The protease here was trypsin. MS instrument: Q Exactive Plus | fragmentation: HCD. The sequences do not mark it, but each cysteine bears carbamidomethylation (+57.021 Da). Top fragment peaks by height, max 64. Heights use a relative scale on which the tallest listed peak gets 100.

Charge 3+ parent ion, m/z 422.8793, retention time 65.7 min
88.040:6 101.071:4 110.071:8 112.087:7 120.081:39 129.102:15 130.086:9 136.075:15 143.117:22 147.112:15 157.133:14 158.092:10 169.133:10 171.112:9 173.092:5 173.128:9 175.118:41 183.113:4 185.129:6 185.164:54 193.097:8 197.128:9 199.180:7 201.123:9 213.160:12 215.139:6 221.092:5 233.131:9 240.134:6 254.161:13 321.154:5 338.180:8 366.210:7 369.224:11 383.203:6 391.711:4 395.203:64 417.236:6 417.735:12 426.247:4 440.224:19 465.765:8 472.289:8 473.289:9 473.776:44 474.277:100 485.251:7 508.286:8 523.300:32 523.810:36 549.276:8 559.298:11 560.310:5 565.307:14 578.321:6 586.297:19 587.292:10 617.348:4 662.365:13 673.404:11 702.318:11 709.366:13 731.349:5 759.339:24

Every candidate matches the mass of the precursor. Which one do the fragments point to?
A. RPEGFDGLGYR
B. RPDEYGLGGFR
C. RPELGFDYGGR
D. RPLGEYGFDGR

Candidate A, RPEGFDGLGYR. b and y ions matched: 11 for A, 2 for B, 3 for C and 2 for D.

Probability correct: 0.99
Fragment matches: 88.040 is imm. D | 112.087 is imm. R-NH3 | 120.081 is imm. F | 136.075 is imm. Y | 158.092 is y1-NH3 | 175.118 is y1 | 254.161 is b2 | 321.154 is y2-NH3 | 338.180 is y2 | 383.203 is b3 | 395.203 is y3 | 440.224 is b4 | 508.286 is y4 | 559.298 is a5 | 565.307 is y5 | 587.292 is b5 | 702.318 is b6 | 731.349 is a7 | 759.339 is b7